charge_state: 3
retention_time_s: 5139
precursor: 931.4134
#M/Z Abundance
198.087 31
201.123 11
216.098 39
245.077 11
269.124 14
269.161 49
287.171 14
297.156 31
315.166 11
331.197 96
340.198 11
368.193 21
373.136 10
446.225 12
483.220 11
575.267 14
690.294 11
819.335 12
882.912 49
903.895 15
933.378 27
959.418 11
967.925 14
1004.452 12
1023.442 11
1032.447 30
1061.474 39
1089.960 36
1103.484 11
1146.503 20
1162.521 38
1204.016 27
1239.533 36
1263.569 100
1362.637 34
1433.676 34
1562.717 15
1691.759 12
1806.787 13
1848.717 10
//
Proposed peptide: GGTVADLDEQDEEAVTTGGKEDEDPSK (very strong)
Formula: C112H178N30O53; Theoretical neutral mass: 2791.2156 Da; Bond coverage: 21 of 26; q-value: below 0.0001; Taxon: Mus musculus; Measured neutral mass: 2791.218 Da
Assigned peaks:
198.087 b3-H2O
201.123 internal TV
216.098 b3
245.077 internal DE
287.171 a4
297.156 b4-H2O
315.166 b4
331.197 y3
368.193 b5-H2O
373.136 internal DEQ
446.225 y4
483.220 b6-H2O
575.267 y5
690.294 y6
819.335 y7
903.895 y17²⁺
959.418 y18-NH3²⁺
967.925 y18²⁺
1004.452 y9
1023.442 y19-H2O²⁺
1032.447 y19²⁺
1061.474 y10
1089.960 y20²⁺
1146.503 y21²⁺
1162.521 y11
1204.016 y22²⁺
1239.533 y23²⁺
1263.569 y12
1362.637 y13
1433.676 y14
1562.717 y15
1691.759 y16
1806.787 y17

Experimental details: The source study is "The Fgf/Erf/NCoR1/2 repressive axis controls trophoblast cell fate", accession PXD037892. Sample source (organism): Mus musculus. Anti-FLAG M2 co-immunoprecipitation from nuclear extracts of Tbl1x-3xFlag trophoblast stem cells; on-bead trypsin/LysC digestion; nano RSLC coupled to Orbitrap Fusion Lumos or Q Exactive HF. Sample conditions: strain: TSGFP trophoblast stem cell line; material: trophoblast stem cells; genotype: Tbl1x-3xFlag overexpression; treatment: PD0325901; dose: 3 µM; extract: anti-FLAG co-immunoprecipitation of nuclear extract, on-bead digest; method: Orbitrap Fusion Lumos. Digestion: trypsin. Peptides were fragmented with HCD.